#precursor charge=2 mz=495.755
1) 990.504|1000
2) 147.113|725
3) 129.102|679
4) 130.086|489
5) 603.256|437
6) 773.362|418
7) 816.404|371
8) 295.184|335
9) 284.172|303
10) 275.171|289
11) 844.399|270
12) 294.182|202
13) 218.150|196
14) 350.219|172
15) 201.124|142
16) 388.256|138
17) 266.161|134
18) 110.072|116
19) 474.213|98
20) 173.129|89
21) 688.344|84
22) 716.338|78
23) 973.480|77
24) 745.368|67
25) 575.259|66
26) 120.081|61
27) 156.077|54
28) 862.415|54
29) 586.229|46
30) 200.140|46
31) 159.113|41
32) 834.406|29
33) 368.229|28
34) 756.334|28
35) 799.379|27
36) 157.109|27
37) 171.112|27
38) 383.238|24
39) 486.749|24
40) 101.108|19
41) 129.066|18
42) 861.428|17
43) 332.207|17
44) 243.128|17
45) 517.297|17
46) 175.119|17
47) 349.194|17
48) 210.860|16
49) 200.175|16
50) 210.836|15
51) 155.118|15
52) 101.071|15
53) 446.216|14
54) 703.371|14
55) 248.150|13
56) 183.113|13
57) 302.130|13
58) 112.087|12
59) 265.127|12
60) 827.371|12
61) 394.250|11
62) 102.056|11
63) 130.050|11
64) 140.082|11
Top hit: RMGEELGAK
Probability correct: 0.99
Modified residues: none
Calculated monoisotopic mass: 989.4964 Da
Backbone bonds with an ion: 6 of 8
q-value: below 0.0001
Observed mass: 989.495 Da
Residues whose order the peaks leave open: M2-E4
Peak identities: 147.113 y1, 218.150 y2, 275.171 y3, 388.256 y4, 517.297 y5, 834.406 y8, 474.213 b4, 603.256 b5, 302.130 b5(2+), 716.338 b6, 773.362 b7, 844.399 b8, 129.102 y1-H2O, 130.086 y1-NH3, 200.140 y2-H2O, 201.124 y2-NH3, 586.229 b5-NH3, 756.334 b7-NH3, 827.371 b8-NH3, 446.216 a4, 575.259 a5, 688.344 a6, 745.368 a7, 816.404 a8, 486.749 prec-H2O(2+), 990.504 prec, 101.071 int(GA-CO), 129.066 int(GA), 171.112 int(LG), 101.108 K immonium, 102.056 E immonium, 112.087 R-NH3 immonium

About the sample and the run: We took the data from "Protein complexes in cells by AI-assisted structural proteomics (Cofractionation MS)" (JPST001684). Sample: Bacillus subtilis subsp. subtilis str. 168. The study maps protein–protein interactions in Bacillus subtilis by combining in-cell crosslinking MS, co-fractionation MS and AlphaFold-Multimer structure prediction. In this co-fractionation dataset, lysates of cells crosslinked in vivo with DSSO and of untreated cells (three replicates each) were separated by size exclusion chromatography and fractions analysed by label-free LC-MS/MS to compare co-elution profiles. Sample details: strain: 168. The protein sample was treated with trypsin for digestion. Mass spectrometer used: Q Exactive.